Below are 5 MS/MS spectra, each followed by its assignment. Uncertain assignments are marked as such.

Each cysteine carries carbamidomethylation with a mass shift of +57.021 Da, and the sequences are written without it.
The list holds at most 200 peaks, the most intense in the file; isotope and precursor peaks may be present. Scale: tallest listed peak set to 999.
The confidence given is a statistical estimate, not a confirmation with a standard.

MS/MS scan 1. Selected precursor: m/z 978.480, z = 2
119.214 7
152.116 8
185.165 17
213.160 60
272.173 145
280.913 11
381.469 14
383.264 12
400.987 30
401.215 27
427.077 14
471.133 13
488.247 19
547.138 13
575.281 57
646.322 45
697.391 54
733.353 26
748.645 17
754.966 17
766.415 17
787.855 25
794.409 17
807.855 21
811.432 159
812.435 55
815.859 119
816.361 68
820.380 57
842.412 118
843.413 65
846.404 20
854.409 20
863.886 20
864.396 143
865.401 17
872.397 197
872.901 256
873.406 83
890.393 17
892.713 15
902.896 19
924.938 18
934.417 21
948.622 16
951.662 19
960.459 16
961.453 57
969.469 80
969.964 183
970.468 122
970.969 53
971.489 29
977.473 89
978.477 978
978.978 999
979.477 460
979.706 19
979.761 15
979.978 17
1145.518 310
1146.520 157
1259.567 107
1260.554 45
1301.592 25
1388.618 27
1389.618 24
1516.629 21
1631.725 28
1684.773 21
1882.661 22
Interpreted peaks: a2 185.165; b2 213.160; y2 272.173; b4 383.264; y3 401.215; y4 488.247; y5 575.281; y6 646.322; b7 697.391; y7 733.353; b8-17 794.409; b8 811.432; b8 iso1 812.435; y16^2 815.859; y16^2 iso1 816.361; y8 820.380; y17-17^2 863.886; y17^2 872.397; y17^2 iso1 872.901; y17^2 iso2 873.406; y9 934.417; precursor-18^2 969.469; precursor-17^2 969.964; precursor-17^2 iso1 970.468; precursor-17^2 iso2 970.969; precursor^2 978.477; precursor^2 iso1 978.978; precursor^2 iso2 979.477; precursor^2 iso3 979.978; y11 1145.518; y11 iso1 1146.520; y12 1259.567; y13 1388.618; y13 iso1 1389.618; b17 1684.773
Peptide call: VIIGGQENPNNSSASSEPR [confident, 99%]
Calculated monoisotopic mass: 1954.9344 Da
Intensity explained: 83%

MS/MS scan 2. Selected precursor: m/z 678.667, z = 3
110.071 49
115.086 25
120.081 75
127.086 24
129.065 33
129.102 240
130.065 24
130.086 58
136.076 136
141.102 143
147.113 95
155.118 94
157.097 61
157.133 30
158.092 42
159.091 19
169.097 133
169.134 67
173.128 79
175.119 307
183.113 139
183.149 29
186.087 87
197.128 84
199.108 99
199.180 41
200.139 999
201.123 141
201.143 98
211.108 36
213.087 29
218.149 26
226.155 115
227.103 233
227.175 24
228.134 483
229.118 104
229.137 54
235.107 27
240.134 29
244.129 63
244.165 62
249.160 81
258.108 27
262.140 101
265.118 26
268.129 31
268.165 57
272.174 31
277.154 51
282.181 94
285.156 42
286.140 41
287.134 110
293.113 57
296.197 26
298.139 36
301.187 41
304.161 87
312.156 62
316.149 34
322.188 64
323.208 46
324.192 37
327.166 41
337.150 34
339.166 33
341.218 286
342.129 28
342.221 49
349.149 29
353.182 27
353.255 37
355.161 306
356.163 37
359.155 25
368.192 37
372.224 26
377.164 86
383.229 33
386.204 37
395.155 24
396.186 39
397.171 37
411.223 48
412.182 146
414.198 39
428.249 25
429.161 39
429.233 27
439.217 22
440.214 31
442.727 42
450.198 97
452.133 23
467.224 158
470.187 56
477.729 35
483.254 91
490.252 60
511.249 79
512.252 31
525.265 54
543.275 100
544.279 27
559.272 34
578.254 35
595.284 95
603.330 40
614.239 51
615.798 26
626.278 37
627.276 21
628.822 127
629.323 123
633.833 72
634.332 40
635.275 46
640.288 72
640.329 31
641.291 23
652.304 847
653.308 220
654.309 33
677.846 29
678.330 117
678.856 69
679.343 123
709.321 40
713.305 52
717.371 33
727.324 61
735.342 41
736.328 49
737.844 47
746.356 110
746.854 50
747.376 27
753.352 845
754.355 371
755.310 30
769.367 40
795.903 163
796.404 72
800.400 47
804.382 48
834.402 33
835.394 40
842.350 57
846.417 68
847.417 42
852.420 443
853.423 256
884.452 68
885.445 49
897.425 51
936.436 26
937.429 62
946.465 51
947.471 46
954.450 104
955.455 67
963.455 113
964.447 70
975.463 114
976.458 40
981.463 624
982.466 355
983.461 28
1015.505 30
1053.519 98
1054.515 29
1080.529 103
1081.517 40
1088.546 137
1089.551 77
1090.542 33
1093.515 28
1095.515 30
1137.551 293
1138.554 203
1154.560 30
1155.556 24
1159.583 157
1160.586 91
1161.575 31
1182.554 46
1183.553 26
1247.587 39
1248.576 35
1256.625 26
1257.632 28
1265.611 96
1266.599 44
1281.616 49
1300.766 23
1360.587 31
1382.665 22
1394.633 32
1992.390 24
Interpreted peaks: internal-GV-28 129.102; imm. Y 136.076; internal-GV 157.097; y1-17 158.092; internal-LS-28 173.128; y1 175.119; internal-LS-18 183.113; internal-QG 186.087; internal-PE-28 199.108; internal-LL-28 199.180; a2 200.139; internal-LS 201.123; a2 iso1 201.143; b2-17 211.108; internal-DP 213.087; internal-PE 227.103; internal-LL 227.175; b2 228.134; internal-VE 229.118; b2 iso1 229.137; internal-EQ 258.108; internal-YE-28 265.118; internal-GVE-18 268.129; internal-QGV 285.156; internal-GVE 286.140; y2-17 287.134; internal-YE 293.113; internal-LSD-18 298.139; y2 304.161; internal-LSD 316.149; b3-18 323.208; b3-17 324.192; internal-PEQ-18 337.150; b3 341.218; internal-DPE 342.129; b3 iso1 342.221; internal-GQY 349.149; internal-PEQ 355.161; internal-PEQ iso1 356.163; internal-VTGQ 386.204; b4-17 411.223; internal-PEQG 412.182; internal-EQGV 414.198; b4 428.249; internal-SDPE 429.161; internal-LLSD 429.233; y3-17 450.198; y3 467.224; internal-DPEQ 470.187; internal-PEQGV 511.249; internal-PEQGV iso1 512.252; b5-18 525.265; b5 543.275; b5 iso1 544.279; y4-17 578.254; y4 595.284; y5-17 635.275; b6 640.329; y5 652.304; y5 iso1 653.308; y5 iso2 654.309; y6-18 735.342; y6-17 736.328; y13-17^2 737.844; y13^2 746.356; y13^2 iso1 746.854; y6 753.352; y6 iso1 754.355; b7 769.367; y7-18 834.402; y7-17 835.394; y7 852.420; y7 iso1 853.423; b8 897.425; b9-18 936.436; b9-17 937.429; b9 954.450; b9 iso1 955.455; y8-18 963.455; y8 981.463; y8 iso1 982.466; y8 iso2 983.461; b10 1053.519; b10 iso1 1054.515; y9 1080.529; y10 1137.551; y10 iso1 1138.554; a11 1154.560; a11 iso1 1155.556; b11 1182.554; b11 iso1 1183.553; y11 1265.611
Peptide call: NLLSDPEQGVEVTGQYER [confident, 99%]
Calculated monoisotopic mass: 2032.9702 Da
Intensity explained: 67%

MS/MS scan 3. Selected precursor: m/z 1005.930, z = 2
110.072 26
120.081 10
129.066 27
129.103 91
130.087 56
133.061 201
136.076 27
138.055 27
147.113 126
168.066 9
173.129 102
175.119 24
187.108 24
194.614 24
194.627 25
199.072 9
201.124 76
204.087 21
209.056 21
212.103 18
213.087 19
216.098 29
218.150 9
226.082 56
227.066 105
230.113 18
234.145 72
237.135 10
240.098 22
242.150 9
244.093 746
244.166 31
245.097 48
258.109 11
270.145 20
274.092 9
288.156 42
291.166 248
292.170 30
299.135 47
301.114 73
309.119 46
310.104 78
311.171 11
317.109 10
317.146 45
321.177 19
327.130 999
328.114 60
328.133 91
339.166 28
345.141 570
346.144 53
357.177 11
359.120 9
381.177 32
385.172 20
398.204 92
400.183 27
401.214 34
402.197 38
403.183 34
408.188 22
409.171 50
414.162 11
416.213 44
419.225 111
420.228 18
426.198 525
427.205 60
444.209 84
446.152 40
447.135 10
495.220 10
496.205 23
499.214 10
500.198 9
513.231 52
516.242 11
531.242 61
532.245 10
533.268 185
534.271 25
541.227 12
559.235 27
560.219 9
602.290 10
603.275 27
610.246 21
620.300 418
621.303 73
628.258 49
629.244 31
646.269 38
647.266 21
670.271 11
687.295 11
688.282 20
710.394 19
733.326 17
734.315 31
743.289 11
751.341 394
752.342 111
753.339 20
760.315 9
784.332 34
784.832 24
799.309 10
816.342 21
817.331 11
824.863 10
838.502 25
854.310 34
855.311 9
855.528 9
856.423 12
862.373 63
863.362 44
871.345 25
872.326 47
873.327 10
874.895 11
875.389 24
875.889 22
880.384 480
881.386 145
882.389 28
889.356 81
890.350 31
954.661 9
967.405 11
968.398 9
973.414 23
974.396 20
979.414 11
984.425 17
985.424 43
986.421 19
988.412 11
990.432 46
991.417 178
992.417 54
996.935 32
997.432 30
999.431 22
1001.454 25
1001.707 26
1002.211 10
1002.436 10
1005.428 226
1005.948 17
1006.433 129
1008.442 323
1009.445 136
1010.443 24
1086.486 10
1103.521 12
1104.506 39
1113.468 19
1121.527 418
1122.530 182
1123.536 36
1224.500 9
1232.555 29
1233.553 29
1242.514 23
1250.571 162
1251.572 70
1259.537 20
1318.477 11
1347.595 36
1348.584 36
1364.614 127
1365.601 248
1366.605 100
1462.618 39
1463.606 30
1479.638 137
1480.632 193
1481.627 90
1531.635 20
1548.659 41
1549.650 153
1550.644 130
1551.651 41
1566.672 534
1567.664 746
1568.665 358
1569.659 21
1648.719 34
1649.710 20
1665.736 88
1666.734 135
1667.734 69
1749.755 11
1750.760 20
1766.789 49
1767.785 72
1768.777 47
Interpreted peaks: y1-18 129.103; y1-17 130.087; y1 147.113; internal-TV-28 173.129; internal-VS 187.108; internal-TV 201.124; internal-QT-18 212.103; a2 216.098; b2-18 226.082; b2-17 227.066; internal-QT 230.113; y2 234.145; internal-QE-18 240.098; internal-LQ 242.150; b2 244.093; b2 iso1 245.097; internal-QE 258.109; internal-TVS-18 270.145; internal-TVS 288.156; y3 291.166; y3 iso1 292.170; internal-SDN 317.109; a3 317.146; b3-18 327.130; b3-17 328.114; b3-18 iso1 328.133; internal-NEL-18 339.166; b3 345.141; b3 iso1 346.144; internal-NEL 357.177; internal-DNE 359.120; y4-18 401.214; y4-17 402.197; internal-TVSD 403.183; a4 416.213; y4 419.225; y4 iso1 420.228; b4-18 426.198; b4-18 iso1 427.205; b4 444.209; internal-SDNE 446.152; b5-18 513.231; y5-17 516.242; b5 531.242; b5 iso1 532.245; y5 533.268; y5 iso1 534.271; y6-18 602.290; y6-17 603.275; y6 620.300; y6 iso1 621.303; b6-18 628.258; b6-17 629.244; b6 646.269; y7-18 733.326; y7-17 734.315; b7-17 743.289; y7 751.341; y7 iso1 752.342; y7 iso2 753.339; b7 760.315; y15-17^2 824.863; y8-18 862.373; y8-17 863.362; b8-18 871.345; b8-17 872.326; b8-17 iso1 873.327; y16-18^2 874.895; y16-17^2 875.389; y16-17^2 iso1 875.889; y8 880.384; y8 iso1 881.386; y8 iso2 882.389; b8 889.356; b9-18 984.425; b9-18 iso1 985.424; b9-18 iso2 986.421; y9-18 990.432; y9-17 991.417; y9-17 iso1 992.417; precursor-17^2 996.935; precursor-17^2 iso1 997.432; b9 1002.436; y9 1008.442; y9 iso1 1009.445; y9 iso2 1010.443; y10-18 1103.521; y10-17 1104.506; b10-17 1113.468; y10 1121.527; y10 iso1 1122.530; y10 iso2 1123.536; y11-18 1232.555; y11-18 iso1 1233.553; b11-17 1242.514; y11 1250.571; y11 iso1 1251.572; b11 1259.537; y12-17 1347.595; y12 1364.614; y13-17 1462.618; y13 1479.638; y13 iso1 1480.632; y13 iso2 1481.627; y14-18 1548.659; y14-17 1549.650; y14-17 iso1 1550.644; y14-17 iso2 1551.651; y14 1566.672; y14 iso1 1567.664; y14 iso2 1568.665; y14 iso3 1569.659; y15-17 1648.719; y15-17 iso1 1649.710; y15 1665.736; y15 iso1 1666.734; y15 iso2 1667.734; y16-17 1749.755; y16-17 iso1 1750.760; y16 1766.789; y16 iso1 1767.785; y16 iso2 1768.777
Peptide call: DQTVSDNELQEMSNQGSK at M+1 [probable, 90%]
Calculated monoisotopic mass: 2008.8644 Da
Intensity explained: 83%

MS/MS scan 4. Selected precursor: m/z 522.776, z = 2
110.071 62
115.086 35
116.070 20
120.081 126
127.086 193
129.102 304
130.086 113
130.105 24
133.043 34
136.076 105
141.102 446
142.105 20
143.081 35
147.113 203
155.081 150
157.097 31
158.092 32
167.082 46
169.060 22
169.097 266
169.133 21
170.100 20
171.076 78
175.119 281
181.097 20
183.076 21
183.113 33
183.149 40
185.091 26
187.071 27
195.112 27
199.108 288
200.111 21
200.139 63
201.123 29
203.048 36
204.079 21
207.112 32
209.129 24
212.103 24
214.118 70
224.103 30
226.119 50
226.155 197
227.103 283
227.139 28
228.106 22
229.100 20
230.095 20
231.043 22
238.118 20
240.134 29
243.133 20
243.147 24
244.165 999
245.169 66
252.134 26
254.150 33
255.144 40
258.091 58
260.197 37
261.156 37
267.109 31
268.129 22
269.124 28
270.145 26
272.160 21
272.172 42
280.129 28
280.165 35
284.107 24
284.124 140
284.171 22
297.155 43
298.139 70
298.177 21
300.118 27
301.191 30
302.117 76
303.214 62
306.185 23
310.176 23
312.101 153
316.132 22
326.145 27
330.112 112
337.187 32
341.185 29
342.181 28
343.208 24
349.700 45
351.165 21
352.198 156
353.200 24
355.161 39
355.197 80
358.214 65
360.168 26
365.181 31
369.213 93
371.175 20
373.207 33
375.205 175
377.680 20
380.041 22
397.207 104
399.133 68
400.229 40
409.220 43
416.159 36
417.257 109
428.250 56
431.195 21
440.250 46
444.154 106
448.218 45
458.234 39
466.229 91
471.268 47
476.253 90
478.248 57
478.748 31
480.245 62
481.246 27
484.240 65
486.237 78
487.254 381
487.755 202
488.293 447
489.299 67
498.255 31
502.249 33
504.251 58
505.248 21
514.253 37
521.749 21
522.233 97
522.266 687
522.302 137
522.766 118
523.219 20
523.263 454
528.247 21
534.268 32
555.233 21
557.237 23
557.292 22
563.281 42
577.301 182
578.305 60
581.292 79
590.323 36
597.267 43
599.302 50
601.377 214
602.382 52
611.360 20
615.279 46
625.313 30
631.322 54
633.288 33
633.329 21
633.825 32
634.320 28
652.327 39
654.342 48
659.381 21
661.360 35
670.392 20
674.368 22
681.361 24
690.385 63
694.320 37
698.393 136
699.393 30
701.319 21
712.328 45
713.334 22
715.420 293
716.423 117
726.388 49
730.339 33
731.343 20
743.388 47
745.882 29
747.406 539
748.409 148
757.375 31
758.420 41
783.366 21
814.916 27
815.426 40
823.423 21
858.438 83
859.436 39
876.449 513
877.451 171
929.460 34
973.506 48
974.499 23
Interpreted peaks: y1-18 129.102; y1-17 130.086; y1-18 iso1 130.105; a2 141.102; a2 iso1 142.105; y1 147.113; b2 169.097; b2 iso1 170.100; y2-18 226.155; y2-17 227.139; y2 244.165; y2 iso1 245.169; internal-GLT-18 254.150; a3 270.145; internal-GLT 272.160; b3-18 280.129; internal-PEG 284.124; b3 298.139; b4 355.161; internal-GLTT 373.207; y3 375.205; internal-PEGL 397.207; internal-TTMP 431.195; y4 476.253; y9-18^2 478.248; y9-18^2 iso1 478.748; y9^2 487.254; y9^2 iso1 487.755; internal-PEGLT 498.255; y5 577.301; y5 iso1 578.305; internal-PEGLTT 599.302; b7-18 652.327; y6 690.385; y7 747.406; y7 iso1 748.409; b8-18 783.366; y8-18 858.438; y8-18 iso1 859.436; y8 876.449; y8 iso1 877.451; y9 973.506
Peptide call: APEGLTTMPK [confident, 99%]
Calculated monoisotopic mass: 1043.5321 Da
Intensity explained: 39%

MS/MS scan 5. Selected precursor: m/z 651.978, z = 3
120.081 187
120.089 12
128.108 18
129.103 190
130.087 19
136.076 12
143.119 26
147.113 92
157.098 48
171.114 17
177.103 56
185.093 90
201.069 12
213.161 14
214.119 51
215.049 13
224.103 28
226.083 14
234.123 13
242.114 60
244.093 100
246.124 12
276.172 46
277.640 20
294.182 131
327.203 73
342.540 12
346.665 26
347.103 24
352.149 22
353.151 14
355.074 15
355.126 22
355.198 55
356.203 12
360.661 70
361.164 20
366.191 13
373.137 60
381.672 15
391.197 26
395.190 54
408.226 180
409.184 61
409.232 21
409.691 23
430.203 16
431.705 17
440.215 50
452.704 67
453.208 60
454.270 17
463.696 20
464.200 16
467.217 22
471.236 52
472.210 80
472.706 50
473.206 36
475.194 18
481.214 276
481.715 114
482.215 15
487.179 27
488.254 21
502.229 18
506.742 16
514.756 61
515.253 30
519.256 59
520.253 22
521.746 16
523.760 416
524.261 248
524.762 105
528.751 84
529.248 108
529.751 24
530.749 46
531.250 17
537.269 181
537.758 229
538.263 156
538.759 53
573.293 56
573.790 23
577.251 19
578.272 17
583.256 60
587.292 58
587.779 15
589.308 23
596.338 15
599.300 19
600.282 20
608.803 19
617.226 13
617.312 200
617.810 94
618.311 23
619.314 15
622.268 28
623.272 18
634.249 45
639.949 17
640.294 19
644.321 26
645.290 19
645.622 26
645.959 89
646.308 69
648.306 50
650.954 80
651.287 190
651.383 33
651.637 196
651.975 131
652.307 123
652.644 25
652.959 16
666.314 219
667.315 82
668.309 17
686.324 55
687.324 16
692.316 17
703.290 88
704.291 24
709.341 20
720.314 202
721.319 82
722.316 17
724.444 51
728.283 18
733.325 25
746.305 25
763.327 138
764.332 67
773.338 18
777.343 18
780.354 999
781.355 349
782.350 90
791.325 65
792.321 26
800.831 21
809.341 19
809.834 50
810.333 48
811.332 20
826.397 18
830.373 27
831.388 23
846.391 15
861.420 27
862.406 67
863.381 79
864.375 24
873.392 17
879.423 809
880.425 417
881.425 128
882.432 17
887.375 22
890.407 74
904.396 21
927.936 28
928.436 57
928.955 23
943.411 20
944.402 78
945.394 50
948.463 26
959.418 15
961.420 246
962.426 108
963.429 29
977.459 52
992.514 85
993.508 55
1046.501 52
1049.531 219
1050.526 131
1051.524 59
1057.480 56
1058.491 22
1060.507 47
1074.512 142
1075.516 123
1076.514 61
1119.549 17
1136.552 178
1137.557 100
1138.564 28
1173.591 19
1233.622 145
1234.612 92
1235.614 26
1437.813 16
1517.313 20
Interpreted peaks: imm. F 120.081; y1-18 129.103; y1-17 130.087; internal-GI-28 143.119; y1 147.113; internal-PS-28 157.098; internal-GI 171.114; internal-PS 185.093; internal-IV 213.161; internal-VN 214.119; internal-PSG-18 224.103; internal-NE-18 226.083; internal-PSG 242.114; internal-NE 244.093; y2-18 276.172; y2 294.182; internal-IVN 327.203; b5-18^2 352.149; internal-NEE-18 355.126; internal-PSGI 355.198; internal-PSGI iso1 356.203; internal-NEE 373.137; y6-18^2 381.672; y3-17 391.197; y3 408.226; y3 iso1 409.232; y7-17^2 431.705; y7^2 440.215; internal-PSGIV 454.270; internal-NEEN 487.179; y4-18 519.256; b9-18^2 529.248; b9-18^2 iso1 529.751; y4 537.269; b10^2 587.779; y11-17^2 608.803; y11^2 617.312; y11^2 iso1 617.810; y11^2 iso2 618.311; y5-18 648.306; precursor^3 651.975; precursor^3 iso1 652.307; precursor^3 iso2 652.644; y5 666.314; y5 iso1 667.315; b5-18 703.290; b5-18 iso1 704.291; y6-17 763.327; y6-17 iso1 764.332; y6 780.354; y6 iso1 781.355; y7-18 861.420; y7 879.423; y7 iso1 880.425; y7 iso2 881.425; y7 iso3 882.432; b7-18 887.375; b8-18 944.402; precursor^2 977.459; y8 992.514; y9 1049.531; y9 iso1 1050.526; y9 iso2 1051.524; b9-18 1057.480; b9-18 iso1 1058.491; y11 1233.622
Peptide call: (+42.01)-FKNECPSGIVNEENFK [likely, 80%] / FK(+42.01)NECPSGIVNEENFK [unlikely, 10%]
The fragments leave the site open.

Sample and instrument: Organism: Homo sapiens. Ion dissociation was performed by HCD.